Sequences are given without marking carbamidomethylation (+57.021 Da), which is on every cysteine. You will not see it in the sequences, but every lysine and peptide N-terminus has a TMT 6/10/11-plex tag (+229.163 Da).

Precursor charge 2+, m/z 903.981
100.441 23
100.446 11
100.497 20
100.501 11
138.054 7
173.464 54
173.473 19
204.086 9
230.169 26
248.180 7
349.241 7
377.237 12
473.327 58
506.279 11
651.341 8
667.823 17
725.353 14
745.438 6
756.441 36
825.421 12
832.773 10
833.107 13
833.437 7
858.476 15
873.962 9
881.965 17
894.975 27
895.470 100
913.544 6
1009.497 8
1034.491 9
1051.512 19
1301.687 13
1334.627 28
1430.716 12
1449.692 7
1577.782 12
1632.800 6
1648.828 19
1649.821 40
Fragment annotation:
473.327: y2 +PK
756.441: y5 +PGE
1301.687: y9
651.341: y9(2+)
1430.716: y10 +E
377.237: b1 +F
506.279: b2 +E
1051.512: b6
1334.627: b9 +PGE
667.823: b9(2+)
1034.491: b6-NH3
349.241: a1
894.975: p-H2O(2+)
895.470: p-NH3(2+)
230.169: cleaved tag
Peptide call: FECTQRPGEPK
Probability correct: 0.90
Other contenders: nothing close
Modifications: only the fixed ones; Chemical formula: C73[13C]8H129N19[15N]2O23S; Calculated mass: 1805.9500 Da; Source protein: Uncharacterized protein (CTHT_0055120, G0SBX3); Position in protein: 255-265; Protein's organism: Chaetomium thermophilum; Order taken from the database: C3-R6, P7-E9, P10-K11

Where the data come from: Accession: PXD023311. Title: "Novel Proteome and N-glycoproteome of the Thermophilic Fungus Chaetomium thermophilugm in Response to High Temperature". Derived from Thermochaetoides thermophila. Recorded for this sample: strain: CGMCC 3.17990; material: mycelium; medium: CCM medium; time: 3 days growth; temperature: 30, 50 and 55 °C mixed in one TMT set; fraction: 2. The protease used was trypsin. The measurements used Q Exactive Plus as the mass spectrometer and HCD for fragmentation.